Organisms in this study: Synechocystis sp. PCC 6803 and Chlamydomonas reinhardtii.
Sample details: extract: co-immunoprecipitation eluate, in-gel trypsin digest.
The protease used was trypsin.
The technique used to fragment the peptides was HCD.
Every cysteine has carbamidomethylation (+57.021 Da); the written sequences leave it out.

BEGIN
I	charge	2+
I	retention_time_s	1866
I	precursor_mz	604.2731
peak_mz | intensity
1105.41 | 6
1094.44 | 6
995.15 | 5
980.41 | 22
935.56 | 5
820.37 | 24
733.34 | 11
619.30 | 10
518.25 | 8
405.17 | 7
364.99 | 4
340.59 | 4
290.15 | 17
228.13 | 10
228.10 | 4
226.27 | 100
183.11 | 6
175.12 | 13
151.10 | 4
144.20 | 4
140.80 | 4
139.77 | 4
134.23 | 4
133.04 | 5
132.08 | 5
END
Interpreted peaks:
175.12: y1
290.15: y2
405.17: y3
518.25: y4
619.30: y5
733.34: y6
820.37: y7
980.41: y8
1094.44: y9
228.13: b2
133.04: immonium C(cam)
Potential peptides:
* INCSNTLDDR (99%)
Mods: only the fixed ones; Elemental formula: C46H78N16O20S; Calculated mass: 1206.5299 Da; Precursor mass error: +1.4 ppm; Source protein: Uncharacterized protein (CHLRE_17g734500v5, A8IW47); Observed mass: 1206.532 Da; Order not shown by the fragments: none